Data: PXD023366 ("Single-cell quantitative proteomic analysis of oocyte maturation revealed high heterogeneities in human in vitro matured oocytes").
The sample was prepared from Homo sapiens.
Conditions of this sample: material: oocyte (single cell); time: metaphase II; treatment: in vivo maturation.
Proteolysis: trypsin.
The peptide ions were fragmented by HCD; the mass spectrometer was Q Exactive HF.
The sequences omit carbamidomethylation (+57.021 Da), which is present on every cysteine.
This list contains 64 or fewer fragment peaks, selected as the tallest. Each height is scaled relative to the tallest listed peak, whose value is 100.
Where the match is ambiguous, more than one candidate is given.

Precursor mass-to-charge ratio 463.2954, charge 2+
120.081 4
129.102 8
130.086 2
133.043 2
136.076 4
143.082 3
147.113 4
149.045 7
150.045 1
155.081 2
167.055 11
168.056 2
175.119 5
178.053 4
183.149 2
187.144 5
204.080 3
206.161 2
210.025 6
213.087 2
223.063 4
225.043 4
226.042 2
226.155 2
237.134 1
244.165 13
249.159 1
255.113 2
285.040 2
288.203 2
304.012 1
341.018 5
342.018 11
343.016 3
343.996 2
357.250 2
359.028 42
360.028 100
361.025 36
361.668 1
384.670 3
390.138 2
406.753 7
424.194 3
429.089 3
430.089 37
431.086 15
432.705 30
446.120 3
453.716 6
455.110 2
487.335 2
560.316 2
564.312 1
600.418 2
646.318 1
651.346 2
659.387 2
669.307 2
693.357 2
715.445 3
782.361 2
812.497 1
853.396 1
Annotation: y1 at 175.119 | a2 at 183.149 | y7^2+ at 406.753 | y4 at 487.335 | y5 at 600.418 | y6 at 715.445 | y7 at 812.497
Best hit: LPDLALKR - strong
PTMs: none; Formula: C42H76N12O11; Calculated monoisotopic mass: 924.5757 Da; Error: +0.6 ppm; Share of listed intensity explained: 5%; Backbone bonds with an ion: 5 of 7; Protein match: F-box/WD repeat-containing protein 12 (FBXW12, Q6X9E4); Taxon: Homo sapiens; Neutral mass: 924.576 Da; Residues the ladder does not order: A5-K7